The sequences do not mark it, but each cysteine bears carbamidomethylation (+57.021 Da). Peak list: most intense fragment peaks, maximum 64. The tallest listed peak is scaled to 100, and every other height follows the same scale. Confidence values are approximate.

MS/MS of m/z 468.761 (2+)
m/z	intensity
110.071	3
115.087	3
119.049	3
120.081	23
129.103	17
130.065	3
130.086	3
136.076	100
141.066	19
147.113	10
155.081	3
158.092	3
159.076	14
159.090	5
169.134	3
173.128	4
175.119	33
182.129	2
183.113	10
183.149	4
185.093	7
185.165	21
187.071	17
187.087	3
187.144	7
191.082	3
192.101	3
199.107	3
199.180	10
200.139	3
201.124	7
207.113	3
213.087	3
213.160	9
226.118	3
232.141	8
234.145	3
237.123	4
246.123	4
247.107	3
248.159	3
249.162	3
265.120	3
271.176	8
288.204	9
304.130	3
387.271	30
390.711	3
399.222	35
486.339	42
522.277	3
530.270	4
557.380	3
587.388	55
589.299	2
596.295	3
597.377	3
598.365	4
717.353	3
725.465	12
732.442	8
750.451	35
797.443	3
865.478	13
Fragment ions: 136.076 [immonium Y], 158.092 [y1-NH3+], 159.076 [a2+], 173.128 [int. TV-CO], 175.119 [y1+], 183.113 [int. TV-H2O], 185.165 [int. VL-CO], 187.071 [b2+], 201.124 [int. TV], 213.160 [int. VL], 237.123 [int. YT-CO], 247.107 [int. YT-H2O], 265.120 [int. YT], 271.176 [y2-NH3+], 288.204 [y2+], 387.271 [y3+], 486.339 [y4+], 587.388 [y5+], 732.442 [y6-H2O+], 750.451 [y6+], 865.478 [y7+]
Candidates:
1. ADYTVVLR: 0.99
Modified residues: none; Theoretical neutral mass: 935.5076 Da; Intensity explained: 63%; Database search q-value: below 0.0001; Organism: Solanum lycopersicum; Measured neutral mass: 935.507 Da; Order taken from the database: none

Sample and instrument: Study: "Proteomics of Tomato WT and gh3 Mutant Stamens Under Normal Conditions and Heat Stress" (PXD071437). Species: Solanum lycopersicum. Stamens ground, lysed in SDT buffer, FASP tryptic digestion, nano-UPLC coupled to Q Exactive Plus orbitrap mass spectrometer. Sample details: strain: Micro-Tom; material: stamens from 10 mm floral buds. Digestion of the proteins employed trypsin.